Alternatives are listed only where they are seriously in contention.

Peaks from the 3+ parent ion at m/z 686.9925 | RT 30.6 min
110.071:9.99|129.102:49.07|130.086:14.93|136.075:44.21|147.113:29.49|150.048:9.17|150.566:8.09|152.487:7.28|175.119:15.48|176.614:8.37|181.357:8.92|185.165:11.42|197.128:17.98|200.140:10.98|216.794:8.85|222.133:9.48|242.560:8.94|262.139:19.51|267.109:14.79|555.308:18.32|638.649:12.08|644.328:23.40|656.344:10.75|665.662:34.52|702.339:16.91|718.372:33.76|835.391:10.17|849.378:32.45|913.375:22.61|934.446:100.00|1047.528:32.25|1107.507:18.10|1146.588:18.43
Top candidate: RPGLMYTDLVM(+15.99)KDM(+15.99)NDK (confidence 90%)
PTMs: oxidation on M11 and oxidation on M14
Error: -1.3 ppm
Matched intensity: 70%
Backbone bonds with an ion: 7 of 16
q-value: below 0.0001
Observed mass: 2057.956 Da
Order taken from the database: R1-M5, T7-D8, M11-N15
Peak identities:
129.102 → y1-H2O
130.086 → y1-NH3
136.075 → Y immonium
147.113 → y1
262.139 → y2
555.308 → b5
665.662 → prec-CH4SO+++
702.339 → y6-CH4SO
718.372 → b6
849.378 → y7-CH4SO
913.375 → y7
934.446 → b8
1047.528 → b9
1107.507 → y9-H2O
1146.588 → b10

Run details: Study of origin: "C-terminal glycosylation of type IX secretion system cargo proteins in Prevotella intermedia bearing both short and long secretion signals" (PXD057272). The analysed material came from Prevotella intermedia ATCC 25611 = DSM 20706. Sample conditions: strain: ATCC 25611; medium: brain-heart infusion and tryptic soy broth with hemin, vitamin K and cysteine; time: 24 h growth. Proteolysis was carried out with trypsin. The instrument used was Orbitrap Fusion Lumos.